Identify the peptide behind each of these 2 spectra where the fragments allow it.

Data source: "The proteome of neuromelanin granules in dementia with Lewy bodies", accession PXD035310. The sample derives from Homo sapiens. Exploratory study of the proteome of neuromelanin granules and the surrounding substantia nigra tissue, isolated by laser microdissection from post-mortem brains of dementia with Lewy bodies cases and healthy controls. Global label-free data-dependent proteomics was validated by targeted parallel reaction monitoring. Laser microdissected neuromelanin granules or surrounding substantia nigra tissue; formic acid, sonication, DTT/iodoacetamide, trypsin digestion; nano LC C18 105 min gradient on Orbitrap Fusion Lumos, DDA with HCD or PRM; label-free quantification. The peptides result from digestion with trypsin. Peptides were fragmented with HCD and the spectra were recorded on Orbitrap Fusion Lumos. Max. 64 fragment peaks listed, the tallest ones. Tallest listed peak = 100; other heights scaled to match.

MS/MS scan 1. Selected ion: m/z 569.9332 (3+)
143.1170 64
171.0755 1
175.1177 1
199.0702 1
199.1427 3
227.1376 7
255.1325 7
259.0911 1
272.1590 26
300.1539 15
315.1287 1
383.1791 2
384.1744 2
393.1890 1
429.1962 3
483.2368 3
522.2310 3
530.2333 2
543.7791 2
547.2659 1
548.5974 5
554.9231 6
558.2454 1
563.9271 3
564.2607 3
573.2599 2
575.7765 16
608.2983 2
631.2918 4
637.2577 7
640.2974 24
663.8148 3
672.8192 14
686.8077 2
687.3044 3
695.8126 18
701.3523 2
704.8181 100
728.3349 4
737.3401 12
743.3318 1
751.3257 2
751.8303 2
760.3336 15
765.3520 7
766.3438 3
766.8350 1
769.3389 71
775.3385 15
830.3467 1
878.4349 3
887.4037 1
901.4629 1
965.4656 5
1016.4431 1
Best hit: (cam)-LEEEGQSLKDEM(ox)AR
Match probability: 80%
Alternatives: n/a
Assignments:
143.1170,a1
175.1177,y1
259.0911,internal EE
272.1590,a2
300.1539,b2
315.1287,internal EGQ
383.1791,y6++
393.1890,y3
429.1962,b3
483.2368,y8++
522.2310,y4
543.7791,y10-CH4SO++
547.2659,y9++
548.5974,prec-CH4SO+++
563.9271,prec-H2O+++
564.2607,prec-H2O+++ isotope
573.2599,y5-CH4SO
575.7765,y10++
608.2983,y11-CH4SO++
631.2918,y11-H2O++
637.2577,y5
640.2974,y11++
672.8192,y12-CH4SO++
695.8126,y12-H2O++
701.3523,y6-CH4SO
704.8181,y12++
737.3401,y13-CH4SO++
760.3336,y13-H2O++
765.3520,y6
769.3389,y13++
830.3467,b7
878.4349,y7
901.4629,y8-CH4SO
965.4656,y8

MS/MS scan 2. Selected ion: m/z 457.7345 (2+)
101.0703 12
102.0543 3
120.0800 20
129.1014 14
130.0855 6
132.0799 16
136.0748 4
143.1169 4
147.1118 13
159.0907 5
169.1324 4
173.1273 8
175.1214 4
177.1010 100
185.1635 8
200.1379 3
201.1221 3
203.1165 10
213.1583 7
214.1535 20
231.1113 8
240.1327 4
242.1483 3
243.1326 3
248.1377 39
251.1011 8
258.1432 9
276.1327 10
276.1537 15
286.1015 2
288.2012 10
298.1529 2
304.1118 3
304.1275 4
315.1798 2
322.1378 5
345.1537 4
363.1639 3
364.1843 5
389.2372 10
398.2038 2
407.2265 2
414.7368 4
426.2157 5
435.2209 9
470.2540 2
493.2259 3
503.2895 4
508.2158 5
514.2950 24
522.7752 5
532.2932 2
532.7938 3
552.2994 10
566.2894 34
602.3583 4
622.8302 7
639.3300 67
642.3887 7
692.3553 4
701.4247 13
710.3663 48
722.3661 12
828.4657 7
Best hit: (cam)-FASYIEK
Match probability: 85%
Alternatives: n/a
Assignments:
102.0543,immonium E
120.0800,immonium F
129.1014,y1-H2O
130.0855,y1-NH3
136.0748,immonium Y
147.1118,y1
177.1010,a1
243.1326,internal IE
248.1377,a2
251.1011,internal SY
258.1432,y2-H2O
276.1327,b2
276.1537,y2
304.1275,internal ASY-H2O
322.1378,internal ASY
345.1537,b3-H2O
363.1639,b3
364.1843,internal SYI
389.2372,y3
435.2209,internal ASYI
493.2259,internal SYIE
508.2158,b4-H2O
552.2994,y4
639.3300,y5
692.3553,y6-H2O
710.3663,y6